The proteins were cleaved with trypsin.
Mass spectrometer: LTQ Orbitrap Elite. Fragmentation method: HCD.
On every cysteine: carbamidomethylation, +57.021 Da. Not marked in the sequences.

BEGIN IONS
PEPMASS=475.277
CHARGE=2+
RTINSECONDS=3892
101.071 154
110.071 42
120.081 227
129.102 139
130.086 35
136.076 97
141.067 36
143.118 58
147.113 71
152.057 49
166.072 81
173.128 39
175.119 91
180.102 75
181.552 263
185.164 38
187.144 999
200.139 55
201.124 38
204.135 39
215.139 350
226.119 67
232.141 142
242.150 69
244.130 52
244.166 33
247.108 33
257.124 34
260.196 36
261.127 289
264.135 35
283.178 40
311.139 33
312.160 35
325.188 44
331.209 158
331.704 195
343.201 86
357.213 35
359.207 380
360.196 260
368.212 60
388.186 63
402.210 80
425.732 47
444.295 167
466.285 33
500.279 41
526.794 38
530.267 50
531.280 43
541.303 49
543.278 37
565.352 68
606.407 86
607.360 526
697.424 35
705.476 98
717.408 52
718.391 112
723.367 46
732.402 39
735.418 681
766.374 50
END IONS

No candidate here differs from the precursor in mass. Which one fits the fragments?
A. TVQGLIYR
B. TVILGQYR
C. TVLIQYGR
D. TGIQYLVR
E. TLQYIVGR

Option: E; peptide: TLQYIVGR.

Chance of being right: 0.99
Marked peaks: 175.12 y1+ +R; 232.14 y2+ +G; 331.21 y3+ +V; 444.30 y4+ +I; 607.36 y5+ +Y; 735.42 y6+ +Q; 368.21 y6++; 215.14 b2+ +TL; 343.20 b3+ +Q; 718.39 y6-NH3+; 325.19 b3-H2O+; 187.14 a2+; 242.15 int LQ; 101.07 immonium Q; 136.08 immonium Y